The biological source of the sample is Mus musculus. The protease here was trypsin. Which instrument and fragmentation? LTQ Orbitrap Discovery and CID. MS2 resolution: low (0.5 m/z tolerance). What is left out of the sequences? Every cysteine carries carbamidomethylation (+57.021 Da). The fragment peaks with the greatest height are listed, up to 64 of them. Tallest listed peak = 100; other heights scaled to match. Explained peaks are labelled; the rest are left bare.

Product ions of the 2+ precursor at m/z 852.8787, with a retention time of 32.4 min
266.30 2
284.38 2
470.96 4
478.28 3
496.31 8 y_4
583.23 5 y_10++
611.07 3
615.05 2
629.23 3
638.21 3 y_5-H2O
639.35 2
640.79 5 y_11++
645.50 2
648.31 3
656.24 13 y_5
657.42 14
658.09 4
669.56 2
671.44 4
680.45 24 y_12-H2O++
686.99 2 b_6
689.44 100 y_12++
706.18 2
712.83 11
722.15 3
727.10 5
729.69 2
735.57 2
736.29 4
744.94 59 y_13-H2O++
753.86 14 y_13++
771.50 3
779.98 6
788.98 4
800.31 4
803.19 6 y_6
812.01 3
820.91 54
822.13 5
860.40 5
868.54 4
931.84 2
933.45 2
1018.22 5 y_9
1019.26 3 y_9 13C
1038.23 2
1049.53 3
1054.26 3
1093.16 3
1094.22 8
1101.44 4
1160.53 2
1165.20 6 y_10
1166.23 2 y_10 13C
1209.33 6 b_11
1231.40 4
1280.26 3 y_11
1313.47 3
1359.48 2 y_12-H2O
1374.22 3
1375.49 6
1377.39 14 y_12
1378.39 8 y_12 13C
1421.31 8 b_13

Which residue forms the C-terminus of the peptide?
Lysine, K.

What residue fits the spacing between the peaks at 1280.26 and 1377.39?
Between the peaks lies a gap of 97.13, matching proline (P), for which the residue mass is 97.05.

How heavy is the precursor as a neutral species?
Mass (neutral) 1703.743 Da, computed as (m/z − 1.00728) × 2.

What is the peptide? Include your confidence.
VVEPDM(ox)SAGFCPDHK
Conf.: 99%

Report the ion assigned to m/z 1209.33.
Peak m/z 1209.33 -> b_11: the first 11 residues (VVEPDMSAGFC), charge 1+.

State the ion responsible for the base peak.
m/z 689.44 is assigned as y_12++, that is, the last 12 residues (PDMSAGFCPDHK), charge 2+.

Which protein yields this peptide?
Ryanodine receptor 2 (Ryr2, E9Q401), residues 2450 to 2464.

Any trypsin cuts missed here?
Missed cleavages: none.